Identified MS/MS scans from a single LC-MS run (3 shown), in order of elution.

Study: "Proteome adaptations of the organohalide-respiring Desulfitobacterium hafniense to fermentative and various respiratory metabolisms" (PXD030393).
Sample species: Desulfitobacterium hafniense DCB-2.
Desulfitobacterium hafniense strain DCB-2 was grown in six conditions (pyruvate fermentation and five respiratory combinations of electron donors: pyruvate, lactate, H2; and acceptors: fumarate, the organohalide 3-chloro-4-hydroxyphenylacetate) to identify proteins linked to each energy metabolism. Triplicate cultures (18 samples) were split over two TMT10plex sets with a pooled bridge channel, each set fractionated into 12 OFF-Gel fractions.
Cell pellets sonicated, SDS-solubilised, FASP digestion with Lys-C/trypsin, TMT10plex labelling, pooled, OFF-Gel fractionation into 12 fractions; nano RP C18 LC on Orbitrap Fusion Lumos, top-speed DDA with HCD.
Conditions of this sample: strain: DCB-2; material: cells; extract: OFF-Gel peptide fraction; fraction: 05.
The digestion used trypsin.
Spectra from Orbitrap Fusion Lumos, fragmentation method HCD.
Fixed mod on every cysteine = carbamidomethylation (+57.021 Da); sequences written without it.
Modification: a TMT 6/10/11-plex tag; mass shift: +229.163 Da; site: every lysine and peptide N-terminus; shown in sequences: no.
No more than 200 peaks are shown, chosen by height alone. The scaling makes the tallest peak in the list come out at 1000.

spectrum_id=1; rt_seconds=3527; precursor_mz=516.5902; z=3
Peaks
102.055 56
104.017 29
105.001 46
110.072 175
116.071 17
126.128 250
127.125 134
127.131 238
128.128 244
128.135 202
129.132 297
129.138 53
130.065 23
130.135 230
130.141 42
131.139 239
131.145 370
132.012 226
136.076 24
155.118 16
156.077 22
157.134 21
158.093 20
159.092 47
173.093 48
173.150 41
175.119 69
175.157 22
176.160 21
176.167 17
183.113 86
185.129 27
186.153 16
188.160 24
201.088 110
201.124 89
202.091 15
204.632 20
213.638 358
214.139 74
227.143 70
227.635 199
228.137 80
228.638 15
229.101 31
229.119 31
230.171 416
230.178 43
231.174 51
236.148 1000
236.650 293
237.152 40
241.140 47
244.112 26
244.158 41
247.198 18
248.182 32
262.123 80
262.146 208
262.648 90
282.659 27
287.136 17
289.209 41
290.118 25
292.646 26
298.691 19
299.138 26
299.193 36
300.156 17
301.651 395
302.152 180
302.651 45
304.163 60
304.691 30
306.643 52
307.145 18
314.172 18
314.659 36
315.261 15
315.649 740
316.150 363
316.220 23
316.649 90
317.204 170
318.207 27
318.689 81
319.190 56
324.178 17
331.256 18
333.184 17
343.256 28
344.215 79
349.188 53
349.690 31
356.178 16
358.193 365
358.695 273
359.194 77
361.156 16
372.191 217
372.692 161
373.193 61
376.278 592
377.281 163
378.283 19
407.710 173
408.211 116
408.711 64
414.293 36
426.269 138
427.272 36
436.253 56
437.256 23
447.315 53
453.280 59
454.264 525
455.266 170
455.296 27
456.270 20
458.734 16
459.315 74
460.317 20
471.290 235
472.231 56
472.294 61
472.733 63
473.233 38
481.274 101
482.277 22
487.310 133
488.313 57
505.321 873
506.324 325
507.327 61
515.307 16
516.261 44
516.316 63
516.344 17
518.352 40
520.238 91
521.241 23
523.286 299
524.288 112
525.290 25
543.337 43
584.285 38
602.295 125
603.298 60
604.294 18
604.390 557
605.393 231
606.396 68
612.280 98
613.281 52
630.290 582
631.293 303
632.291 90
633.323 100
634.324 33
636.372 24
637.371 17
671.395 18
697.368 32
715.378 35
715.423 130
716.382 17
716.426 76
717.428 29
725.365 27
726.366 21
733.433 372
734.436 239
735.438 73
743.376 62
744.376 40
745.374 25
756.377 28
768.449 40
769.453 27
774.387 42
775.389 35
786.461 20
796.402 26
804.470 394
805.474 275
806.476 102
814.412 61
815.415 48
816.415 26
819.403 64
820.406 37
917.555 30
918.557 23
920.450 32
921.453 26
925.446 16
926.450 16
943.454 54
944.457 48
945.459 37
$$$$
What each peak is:
  230.171 intact tag
  131.145 reporter ion
  129.132 reporter ion
  126.128 reporter ion
  128.128 reporter ion
  131.139 reporter ion
  127.131 reporter ion
  130.135 reporter ion
  128.135 reporter ion
  110.072 immonium H
  127.125 reporter ion
  481.274 b2
  633.323 y5
  520.238 y4
  344.215 b1
  175.119 y1
  819.403 y6
  304.163 y2
  453.280 a2
  102.055 immonium E
  129.138 reporter ion
  231.174 intact tag iso1
  241.140 b2++
  159.092 immonium W
  130.141 reporter ion
  820.406 y6 iso1
  314.659 b3++
  634.324 y5 iso1
  920.450 y7
  921.453 y7 iso1
  521.241 y4 iso1
  316.220 a1
  482.277 b2 iso1
  158.093 y1-NH3
  287.136 y2-NH3
  356.178 b4-H2O++
Proposed sequence: NHM[Oxidation]TWLSEER (0.90)
Elemental formula: C63[13C]4H103N18[15N]O21S
Monoisotopic mass: 1546.7401 Da
Precursor error: +5.6 ppm
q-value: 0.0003
Protein: histidine kinase (Dhaf_3738, B8FRJ4)
Residues: 265-274
Measured neutral mass: 1546.749 Da

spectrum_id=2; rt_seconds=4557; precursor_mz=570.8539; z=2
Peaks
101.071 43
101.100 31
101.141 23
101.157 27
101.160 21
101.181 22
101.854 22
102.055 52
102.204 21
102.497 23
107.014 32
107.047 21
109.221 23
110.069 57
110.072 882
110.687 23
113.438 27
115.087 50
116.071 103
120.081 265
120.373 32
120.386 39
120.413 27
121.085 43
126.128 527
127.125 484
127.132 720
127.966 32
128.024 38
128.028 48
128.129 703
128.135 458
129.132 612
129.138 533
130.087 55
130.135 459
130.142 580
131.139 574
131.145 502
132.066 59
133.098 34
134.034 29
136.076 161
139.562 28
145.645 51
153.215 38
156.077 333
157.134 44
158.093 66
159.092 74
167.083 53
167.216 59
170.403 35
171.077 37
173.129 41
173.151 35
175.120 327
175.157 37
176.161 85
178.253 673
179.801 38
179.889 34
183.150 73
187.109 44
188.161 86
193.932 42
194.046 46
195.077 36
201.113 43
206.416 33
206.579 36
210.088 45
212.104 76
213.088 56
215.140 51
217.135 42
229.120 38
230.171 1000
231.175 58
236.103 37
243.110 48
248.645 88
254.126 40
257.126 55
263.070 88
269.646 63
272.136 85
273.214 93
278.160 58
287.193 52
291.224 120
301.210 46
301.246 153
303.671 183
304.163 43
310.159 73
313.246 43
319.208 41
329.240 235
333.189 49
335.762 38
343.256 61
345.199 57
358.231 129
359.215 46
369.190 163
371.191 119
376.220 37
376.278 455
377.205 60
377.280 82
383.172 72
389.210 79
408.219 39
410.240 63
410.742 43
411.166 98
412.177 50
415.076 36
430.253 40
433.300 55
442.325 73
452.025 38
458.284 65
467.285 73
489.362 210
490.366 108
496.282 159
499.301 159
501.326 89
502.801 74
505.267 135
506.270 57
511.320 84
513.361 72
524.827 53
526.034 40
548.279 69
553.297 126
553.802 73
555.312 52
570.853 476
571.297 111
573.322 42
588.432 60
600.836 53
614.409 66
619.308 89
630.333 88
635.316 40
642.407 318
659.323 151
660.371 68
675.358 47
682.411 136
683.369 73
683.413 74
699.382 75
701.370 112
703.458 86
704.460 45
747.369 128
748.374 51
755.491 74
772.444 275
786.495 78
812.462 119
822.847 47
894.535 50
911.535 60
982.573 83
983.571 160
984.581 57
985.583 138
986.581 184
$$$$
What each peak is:
  230.171 intact tag
  127.132 reporter ion
  128.129 reporter ion
  129.132 reporter ion
  130.142 reporter ion
  131.139 reporter ion
  129.138 reporter ion
  126.128 reporter ion
  131.145 reporter ion
  127.125 reporter ion
  570.853 precursor++
  130.135 reporter ion
  128.135 reporter ion
  175.120 y1
  642.407 b4
  329.240 b1
  369.190 y3-NH3
  499.301 y4
  301.246 a1
  812.462 y7
  272.136 y2-NH3
  699.382 y6
  755.491 b5
  442.325 b2
  513.361 b3
  614.409 a4
  158.093 y1-NH3
  231.175 intact tag iso1
  102.055 immonium E
Proposed sequence: VIAEIPNR (0.99)
Elemental formula: C48[13C]4H90N13[15N]O14
Monoisotopic mass: 1139.6865 Da
Precursor error: +5.9 ppm
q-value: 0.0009
Protein: Uroporphyrinogen decarboxylase (URO-D) domain-containing protein (Dhaf_1897, B8FQP8)
Residues: 13-20
Measured neutral mass: 1139.693 Da

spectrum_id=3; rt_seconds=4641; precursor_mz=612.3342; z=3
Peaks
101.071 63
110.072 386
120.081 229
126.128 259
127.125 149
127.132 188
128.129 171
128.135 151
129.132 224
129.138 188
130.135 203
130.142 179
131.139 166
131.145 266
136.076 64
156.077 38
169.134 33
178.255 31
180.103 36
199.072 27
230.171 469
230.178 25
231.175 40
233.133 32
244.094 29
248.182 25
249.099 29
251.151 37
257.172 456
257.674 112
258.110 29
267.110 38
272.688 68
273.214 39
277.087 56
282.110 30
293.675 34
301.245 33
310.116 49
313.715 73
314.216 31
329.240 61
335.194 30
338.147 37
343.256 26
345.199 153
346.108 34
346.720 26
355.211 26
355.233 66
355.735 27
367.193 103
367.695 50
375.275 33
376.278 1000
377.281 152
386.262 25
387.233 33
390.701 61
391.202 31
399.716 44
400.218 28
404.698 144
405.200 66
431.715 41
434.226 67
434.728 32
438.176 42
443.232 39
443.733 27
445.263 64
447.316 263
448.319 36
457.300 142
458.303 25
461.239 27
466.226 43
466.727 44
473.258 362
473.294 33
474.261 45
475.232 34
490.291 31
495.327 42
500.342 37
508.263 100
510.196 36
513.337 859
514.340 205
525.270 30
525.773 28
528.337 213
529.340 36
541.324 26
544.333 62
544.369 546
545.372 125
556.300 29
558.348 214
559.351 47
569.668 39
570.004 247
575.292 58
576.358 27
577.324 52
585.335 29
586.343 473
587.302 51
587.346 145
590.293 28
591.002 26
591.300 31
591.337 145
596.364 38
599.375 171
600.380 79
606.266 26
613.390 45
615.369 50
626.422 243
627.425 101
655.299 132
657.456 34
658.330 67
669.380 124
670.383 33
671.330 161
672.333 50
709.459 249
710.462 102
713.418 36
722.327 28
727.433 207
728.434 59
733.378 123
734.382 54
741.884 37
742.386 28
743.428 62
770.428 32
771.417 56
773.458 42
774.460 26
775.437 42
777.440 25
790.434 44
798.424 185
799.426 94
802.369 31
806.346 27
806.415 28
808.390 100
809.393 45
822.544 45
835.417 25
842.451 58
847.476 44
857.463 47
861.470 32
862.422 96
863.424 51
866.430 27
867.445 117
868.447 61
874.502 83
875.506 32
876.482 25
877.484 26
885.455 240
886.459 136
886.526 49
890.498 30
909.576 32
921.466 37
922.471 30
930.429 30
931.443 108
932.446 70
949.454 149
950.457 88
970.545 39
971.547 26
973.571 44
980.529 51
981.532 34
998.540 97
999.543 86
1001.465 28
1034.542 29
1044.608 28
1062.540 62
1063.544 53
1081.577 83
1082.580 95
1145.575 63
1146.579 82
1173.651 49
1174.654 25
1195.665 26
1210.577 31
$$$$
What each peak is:
  376.278 y1
  513.337 y2
  586.343 b3
  230.171 intact tag
  257.172 y2++
  110.072 immonium H
  473.258 b2
  131.145 reporter ion
  126.128 reporter ion
  709.459 y4-CH4SO
  626.422 y3
  885.455 b6-CH4SO
  129.132 reporter ion
  558.348 a3
  514.340 y2 iso1
  130.135 reporter ion
  127.132 reporter ion
  129.138 reporter ion
  798.424 b5-CH4SO
  130.142 reporter ion
  128.129 reporter ion
  131.139 reporter ion
  345.199 b1
  377.281 y1 iso1
  128.135 reporter ion
  949.454 b6
  127.125 reporter ion
  587.346 b3 iso1
  886.459 b6-CH4SO iso1
  669.380 b4-CH4SO
  733.378 b4
  257.674 y2++ iso1
  931.443 b6-H2O
  710.462 y4-CH4SO iso1
  627.425 y3 iso1
  998.540 b7-CH4SO
  862.422 b5
  799.426 b5-CH4SO iso1
  950.457 b6 iso1
  999.543 b7-CH4SO iso1
  1146.579 b8-CH4SO iso1
  313.715 y3++
  932.446 b6-H2O iso1
  355.233 y4-CH4SO++
  445.263 a2
  101.071 immonium Q
  1145.575 b8-CH4SO
  1062.540 b7
  277.087 int(M[Oxidation]E)
  734.382 b4 iso1
  1063.544 b7 iso1
  863.424 b5 iso1
  559.351 a3 iso1
  822.544 y5-CH4SO
  474.261 b2 iso1
  973.571 y6
  495.327 y2-H2O
  773.458 y4
  231.175 intact tag iso1
  921.466 a6
  251.151 int(IH)
  670.383 b4-CH4SO iso1
  387.233 y4++
  909.576 y6-CH4SO
  314.216 y3++ iso1
  922.471 a6 iso1
  1034.542 a7
  355.735 y4-CH4SO++ iso1
  591.002 precursor-CH4SO+++
  774.460 y4 iso1
Proposed sequence: DQIM[Oxidation]ESLM[Oxidation]IHK (0.99)
Elemental formula: C73[13C]8H137N17[15N]2O24S2
Monoisotopic mass: 1833.9734 Da
Precursor error: +4.0 ppm
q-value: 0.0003
Protein: Oligopeptide/dipeptide ABC transporter, ATPase subunit (Dhaf_0456, B8G200)
Residues: 109-119
Measured neutral mass: 1833.981 Da